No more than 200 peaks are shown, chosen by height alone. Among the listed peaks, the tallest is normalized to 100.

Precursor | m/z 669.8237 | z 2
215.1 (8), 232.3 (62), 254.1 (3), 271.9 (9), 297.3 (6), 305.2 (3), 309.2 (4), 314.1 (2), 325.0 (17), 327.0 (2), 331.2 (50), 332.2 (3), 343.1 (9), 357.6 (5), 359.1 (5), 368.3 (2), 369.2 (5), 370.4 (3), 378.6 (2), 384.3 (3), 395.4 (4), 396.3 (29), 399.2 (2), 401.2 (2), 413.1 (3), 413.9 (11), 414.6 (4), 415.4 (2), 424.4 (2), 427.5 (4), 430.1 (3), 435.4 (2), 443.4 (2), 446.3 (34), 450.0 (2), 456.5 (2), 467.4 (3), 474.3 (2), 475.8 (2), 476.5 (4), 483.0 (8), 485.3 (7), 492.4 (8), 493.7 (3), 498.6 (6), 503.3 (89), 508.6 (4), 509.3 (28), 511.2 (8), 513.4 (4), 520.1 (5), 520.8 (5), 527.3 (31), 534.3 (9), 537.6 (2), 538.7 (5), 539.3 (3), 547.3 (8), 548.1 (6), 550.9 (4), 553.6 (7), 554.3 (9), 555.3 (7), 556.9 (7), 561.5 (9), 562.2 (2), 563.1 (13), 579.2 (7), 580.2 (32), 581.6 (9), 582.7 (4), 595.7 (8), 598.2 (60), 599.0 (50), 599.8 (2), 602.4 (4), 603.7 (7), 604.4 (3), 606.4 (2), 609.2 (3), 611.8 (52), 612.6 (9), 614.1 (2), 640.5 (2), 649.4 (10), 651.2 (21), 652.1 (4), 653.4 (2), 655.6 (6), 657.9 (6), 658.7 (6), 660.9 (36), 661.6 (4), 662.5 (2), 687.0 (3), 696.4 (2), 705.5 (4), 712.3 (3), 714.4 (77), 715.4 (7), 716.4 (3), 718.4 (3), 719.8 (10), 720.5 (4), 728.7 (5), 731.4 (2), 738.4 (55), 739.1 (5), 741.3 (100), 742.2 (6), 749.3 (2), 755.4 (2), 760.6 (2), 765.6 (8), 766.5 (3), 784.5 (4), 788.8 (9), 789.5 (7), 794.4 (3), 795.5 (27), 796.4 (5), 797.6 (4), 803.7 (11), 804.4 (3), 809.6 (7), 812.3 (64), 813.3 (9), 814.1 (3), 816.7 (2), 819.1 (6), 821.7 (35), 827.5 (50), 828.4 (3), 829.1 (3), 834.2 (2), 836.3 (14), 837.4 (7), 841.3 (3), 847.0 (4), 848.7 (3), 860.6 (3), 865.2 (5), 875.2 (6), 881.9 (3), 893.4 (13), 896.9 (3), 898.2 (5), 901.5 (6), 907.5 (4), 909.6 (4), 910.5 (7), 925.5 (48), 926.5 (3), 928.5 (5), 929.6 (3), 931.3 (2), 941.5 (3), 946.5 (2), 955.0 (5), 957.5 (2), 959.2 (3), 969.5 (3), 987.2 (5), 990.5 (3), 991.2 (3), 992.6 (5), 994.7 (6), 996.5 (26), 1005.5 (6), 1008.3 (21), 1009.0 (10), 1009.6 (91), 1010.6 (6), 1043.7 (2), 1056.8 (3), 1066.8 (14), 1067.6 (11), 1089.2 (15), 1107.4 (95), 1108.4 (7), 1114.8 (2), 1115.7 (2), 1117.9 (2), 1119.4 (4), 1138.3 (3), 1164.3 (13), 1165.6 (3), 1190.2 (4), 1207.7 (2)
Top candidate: SLAAALAS[+79.9663]AGDVGR - firm, 99%
Mods: phosphorylation on S8
Chemical formula: C52H92N17O22P
Calculated mass: 1337.6340 Da
Error: -0.9 ppm
Backbone bonds with an ion: 10 of 13
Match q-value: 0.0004
Neutral mass: 1337.633 Da
Residues whose order the peaks leave open: S1-A3, S8-A9
Annotated peaks: 232.3 -> y2+; 254.1 -> b3-H2O+; 271.9 -> b3+; 331.2 -> y3+; 343.1 -> b4+; 396.3 -> b5-H2O+; 446.3 -> y4+; 503.3 -> y5+; 509.3 -> b6-H2O+; 527.3 -> b6+; 534.3 -> y11++; 598.2 -> b7+; 660.9 -> parent-H2O++; 714.4 -> y8-H3PO4+; 715.4 -> y8-H3PO4+ 13C; 738.4 -> b9-H3PO4+; 741.3 -> y7+; 742.2 -> y7+ 13C; 795.5 -> b10-H3PO4+; 796.4 -> b10-H3PO4+ 13C; 812.3 -> y8+; 813.3 -> y8+ 13C; 827.5 -> y9-H3PO4+; 828.4 -> y9-H3PO4+ 13C; 836.3 -> b9+; 837.4 -> b9+ 13C; 893.4 -> b10+; 910.5 -> b11-H3PO4+; 925.5 -> y9+; 926.5 -> y9+ 13C; 969.5 -> y11-H3PO4+; 996.5 -> y10+; 1008.3 -> b11+; 1009.6 -> b12-H3PO4+; 1010.6 -> b12-H3PO4+ 13C; 1107.4 -> b12+; 1108.4 -> b12+ 13C; 1164.3 -> b13+

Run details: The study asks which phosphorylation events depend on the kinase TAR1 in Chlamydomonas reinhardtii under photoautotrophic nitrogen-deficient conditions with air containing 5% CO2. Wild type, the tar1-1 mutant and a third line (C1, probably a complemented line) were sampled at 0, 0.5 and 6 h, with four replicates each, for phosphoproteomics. Conditions of this sample: organism: Chlamydomonas reinhardtii; material: cells; genotype: wild type; medium: photoautotrophic, nitrogen-deficient, air with 5% CO2. Digestion of the proteins employed trypsin. Note that the instrument was LTQ Orbitrap. The fragment scans are low resolution (about ±0.5 m/z).